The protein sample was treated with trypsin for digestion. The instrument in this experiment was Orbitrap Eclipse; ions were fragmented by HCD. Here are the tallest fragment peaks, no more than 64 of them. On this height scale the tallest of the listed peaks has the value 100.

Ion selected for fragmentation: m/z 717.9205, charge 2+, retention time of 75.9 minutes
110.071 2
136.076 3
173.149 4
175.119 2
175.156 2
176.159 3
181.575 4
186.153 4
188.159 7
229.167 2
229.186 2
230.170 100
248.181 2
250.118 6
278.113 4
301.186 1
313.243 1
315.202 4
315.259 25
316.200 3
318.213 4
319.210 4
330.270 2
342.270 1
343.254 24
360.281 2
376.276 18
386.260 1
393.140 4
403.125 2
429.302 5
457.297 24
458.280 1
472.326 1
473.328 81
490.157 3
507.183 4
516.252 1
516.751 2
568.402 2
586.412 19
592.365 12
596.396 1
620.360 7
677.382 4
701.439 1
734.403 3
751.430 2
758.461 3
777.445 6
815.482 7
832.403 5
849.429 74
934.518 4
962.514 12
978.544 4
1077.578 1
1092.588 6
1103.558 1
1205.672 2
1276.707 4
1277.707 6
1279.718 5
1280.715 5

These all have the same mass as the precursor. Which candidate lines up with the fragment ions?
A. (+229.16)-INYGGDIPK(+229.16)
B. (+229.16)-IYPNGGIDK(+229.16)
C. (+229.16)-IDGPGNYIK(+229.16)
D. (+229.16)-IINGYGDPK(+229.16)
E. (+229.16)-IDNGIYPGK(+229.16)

Option: A; peptide: (+229.16)-INYGGDIPK(+229.16). How many b and y ions match? 15 for A, 3 for B, 4 for C, 5 for D and 4 for E.

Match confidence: 0.99
Fragment annotation: 376.28 (y1 +K(+229.16)), 473.33 (y2 +P), 586.41 (y3 +I), 701.44 (y4 +D), 758.46 (y5 +G), 815.48 (y6 +G), 978.54 (y7 +Y), 1092.59 (y8 +N), 343.25 (b1 +(+229.16)-I), 457.30 (b2 +N), 620.36 (b3 +Y), 677.38 (b4 +G), 734.40 (b5 +G), 849.43 (b6 +D), 962.51 (b7 +I), 568.40 (y3-18), 832.40 (b6-17), 315.26 (a1), 429.30 (a2), 592.37 (a3), 934.52 (a7), 250.12 (int. NY-28), 278.11 (int. NY), 393.14 (int. YGGD), 136.08 (immonium Y), 230.17 (whole tag)